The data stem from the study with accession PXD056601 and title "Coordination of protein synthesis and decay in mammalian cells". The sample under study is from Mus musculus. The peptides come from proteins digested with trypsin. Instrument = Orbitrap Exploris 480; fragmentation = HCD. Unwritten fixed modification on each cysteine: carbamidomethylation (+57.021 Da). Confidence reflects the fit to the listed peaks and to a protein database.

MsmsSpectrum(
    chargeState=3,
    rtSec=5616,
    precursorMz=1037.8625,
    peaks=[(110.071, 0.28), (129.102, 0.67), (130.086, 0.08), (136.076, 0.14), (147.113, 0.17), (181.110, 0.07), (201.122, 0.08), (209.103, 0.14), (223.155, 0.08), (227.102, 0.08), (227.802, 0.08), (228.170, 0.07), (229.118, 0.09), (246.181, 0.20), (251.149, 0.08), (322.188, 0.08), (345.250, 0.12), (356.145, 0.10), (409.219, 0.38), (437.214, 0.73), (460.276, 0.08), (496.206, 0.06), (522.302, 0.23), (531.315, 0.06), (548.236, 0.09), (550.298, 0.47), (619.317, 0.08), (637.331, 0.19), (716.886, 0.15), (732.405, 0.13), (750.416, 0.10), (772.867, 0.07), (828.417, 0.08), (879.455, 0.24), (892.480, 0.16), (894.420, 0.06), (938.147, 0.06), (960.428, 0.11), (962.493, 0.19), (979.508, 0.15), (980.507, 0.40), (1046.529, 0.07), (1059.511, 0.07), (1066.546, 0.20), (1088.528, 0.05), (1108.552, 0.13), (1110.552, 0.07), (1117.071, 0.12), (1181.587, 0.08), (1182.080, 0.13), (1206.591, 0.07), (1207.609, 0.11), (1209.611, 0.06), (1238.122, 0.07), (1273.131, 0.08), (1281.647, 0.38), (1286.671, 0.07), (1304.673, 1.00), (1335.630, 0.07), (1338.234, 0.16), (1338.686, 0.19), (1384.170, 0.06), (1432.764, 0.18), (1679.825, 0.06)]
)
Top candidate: VEAHISLETPEEGTSVKPVESPTYADVVK (high, 99%)
Modifications: none
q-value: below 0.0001
Source protein: AHNAK nucleoprotein 2 (Ahnak2, A0A7N9VR94)
Position in protein: 2976-3004
Protein's organism: Mus musculus
Fragment annotation: [(110.07, "immonium H"), (129.10, "y1-H2O"), (130.09, "y1-NH3"), (136.08, "immonium Y"), (147.11, "y1"), (181.11, "internal-AH-CO"), (201.12, "a2"), (209.10, "internal-AH"), (223.16, "internal-HI-CO"), (227.10, "internal-PE"), (228.17, "y2-H2O"), (229.12, "b2"), (246.18, "y2"), (251.15, "internal-HI"), (322.19, "internal-AHI"), (345.25, "y3"), (356.15, "internal-PEE"), (409.22, "a4"), (437.21, "b4"), (460.28, "y4"), (522.30, "a5"), (531.32, "y5"), (548.24, "internal-PTYAD"), (550.30, "b5"), (619.32, "b6-H2O"), (637.33, "b6"), (716.89, "y13 2+"), (732.41, "b7-H2O"), (750.42, "b7"), (879.46, "b8"), (892.48, "y8"), (938.15, "y26 3+"), (962.49, "b9-H2O"), (979.51, "y9"), (980.51, "b9"), (1066.55, "y20 2+"), (1108.55, "y10"), (1110.55, "b21 2+"), (1117.07, "y21 2+"), (1181.59, "y22 2+"), (1182.08, "y22 2+ iso1"), (1206.59, "b11"), (1207.61, "y11"), (1209.61, "b23 2+"), (1238.12, "y23 2+"), (1273.13, "y24-NH3 2+"), (1281.65, "y24 2+"), (1286.67, "y12-H2O"), (1304.67, "y12"), (1335.63, "b12"), (1384.17, "b26 2+"), (1432.76, "y13"), (1679.83, "b16")]